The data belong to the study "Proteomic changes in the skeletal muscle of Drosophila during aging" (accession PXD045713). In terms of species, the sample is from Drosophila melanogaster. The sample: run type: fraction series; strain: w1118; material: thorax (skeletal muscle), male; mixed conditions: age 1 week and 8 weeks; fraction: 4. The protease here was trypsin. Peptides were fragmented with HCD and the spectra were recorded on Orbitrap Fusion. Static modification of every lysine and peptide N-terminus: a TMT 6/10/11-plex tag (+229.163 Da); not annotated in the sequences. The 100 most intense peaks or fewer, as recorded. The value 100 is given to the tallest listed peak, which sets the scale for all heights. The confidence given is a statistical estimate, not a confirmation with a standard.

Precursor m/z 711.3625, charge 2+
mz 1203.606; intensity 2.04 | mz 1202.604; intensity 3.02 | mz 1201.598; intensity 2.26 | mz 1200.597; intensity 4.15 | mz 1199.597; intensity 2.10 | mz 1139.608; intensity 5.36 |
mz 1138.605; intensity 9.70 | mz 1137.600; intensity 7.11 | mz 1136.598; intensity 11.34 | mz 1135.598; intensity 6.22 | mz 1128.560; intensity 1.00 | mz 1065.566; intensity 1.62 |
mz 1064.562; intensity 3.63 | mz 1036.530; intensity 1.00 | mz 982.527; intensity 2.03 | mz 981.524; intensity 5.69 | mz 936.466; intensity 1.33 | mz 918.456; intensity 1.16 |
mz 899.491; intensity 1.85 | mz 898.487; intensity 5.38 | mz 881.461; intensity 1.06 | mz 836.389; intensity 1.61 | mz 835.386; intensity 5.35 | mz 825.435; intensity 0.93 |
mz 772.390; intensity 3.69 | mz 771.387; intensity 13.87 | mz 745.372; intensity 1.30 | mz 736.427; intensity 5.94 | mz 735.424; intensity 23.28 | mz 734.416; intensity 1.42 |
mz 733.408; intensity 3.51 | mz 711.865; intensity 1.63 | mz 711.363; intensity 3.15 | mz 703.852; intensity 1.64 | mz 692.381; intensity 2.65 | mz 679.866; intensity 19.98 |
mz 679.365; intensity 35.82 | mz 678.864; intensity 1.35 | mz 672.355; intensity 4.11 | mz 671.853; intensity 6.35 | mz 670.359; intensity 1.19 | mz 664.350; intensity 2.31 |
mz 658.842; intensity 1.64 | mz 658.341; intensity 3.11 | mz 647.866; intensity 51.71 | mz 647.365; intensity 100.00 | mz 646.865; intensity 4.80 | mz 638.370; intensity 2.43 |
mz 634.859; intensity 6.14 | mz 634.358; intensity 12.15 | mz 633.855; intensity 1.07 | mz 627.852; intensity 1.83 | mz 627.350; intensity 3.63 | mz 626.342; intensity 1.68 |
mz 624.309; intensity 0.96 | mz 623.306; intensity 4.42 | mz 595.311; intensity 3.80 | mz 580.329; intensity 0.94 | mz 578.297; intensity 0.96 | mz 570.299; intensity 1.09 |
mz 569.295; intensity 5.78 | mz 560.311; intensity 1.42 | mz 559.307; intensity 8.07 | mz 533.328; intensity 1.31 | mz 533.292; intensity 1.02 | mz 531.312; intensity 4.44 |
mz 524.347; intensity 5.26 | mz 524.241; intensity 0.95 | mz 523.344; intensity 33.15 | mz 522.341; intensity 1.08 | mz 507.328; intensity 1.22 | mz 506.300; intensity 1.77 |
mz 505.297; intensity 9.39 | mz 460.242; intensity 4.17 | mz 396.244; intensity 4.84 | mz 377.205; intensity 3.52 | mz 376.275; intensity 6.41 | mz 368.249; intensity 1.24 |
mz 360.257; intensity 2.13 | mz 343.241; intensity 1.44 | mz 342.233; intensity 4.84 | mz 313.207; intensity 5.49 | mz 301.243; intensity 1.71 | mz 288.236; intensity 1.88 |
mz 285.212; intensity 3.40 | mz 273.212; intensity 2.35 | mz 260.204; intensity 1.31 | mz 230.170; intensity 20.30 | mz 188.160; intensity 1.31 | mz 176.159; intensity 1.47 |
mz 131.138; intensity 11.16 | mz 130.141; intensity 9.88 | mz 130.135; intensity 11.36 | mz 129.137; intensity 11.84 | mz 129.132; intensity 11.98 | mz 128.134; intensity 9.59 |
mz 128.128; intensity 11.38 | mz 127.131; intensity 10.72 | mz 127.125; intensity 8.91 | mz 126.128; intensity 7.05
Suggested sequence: M[+15.9949]M[+15.9949]YPDFK - firm
Modified residues: oxidation on M1 and oxidation on M2
Formula: C59[13C]8H102N10[15N]2O17S2
Monoisotopic mass: 1420.7136 Da
Mass error: -2.2 ppm
Intensity explained: 45%
Backbone bonds with an ion: 6 of 6
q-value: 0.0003
Precursor neutral mass: 1420.710 Da
Stretches of unproven order: none
Peaks accounted for: 376.275 -> y1; 523.344 -> y2; 638.370 -> y3; 735.424 -> y4; 898.487 -> y5; 377.205 -> b1; 524.241 -> b2; 881.461 -> y5-NH3; 981.524 -> y6-CH4SO; 460.242 -> b2-CH4SO; 623.306 -> b3-CH4SO; 835.386 -> b5-CH4SO; 679.365 -> prec-CH4SO++; 711.363 -> prec++; 230.170 -> cleaved tag; 126.128 -> reporter; 127.125 -> reporter; 127.131 -> reporter; 128.128 -> reporter; 128.134 -> reporter; 129.132 -> reporter; 129.137 -> reporter; 130.135 -> reporter; 130.141 -> reporter; 131.138 -> reporter; 524.347 -> y2 isotope; 624.309 -> b3-CH4SO isotope; 679.866 -> prec-CH4SO++ isotope; 711.865 -> prec++ isotope; 736.427 -> y4 isotope; 836.389 -> b5-CH4SO isotope; 899.491 -> y5 isotope; 982.527 -> y6-CH4SO isotope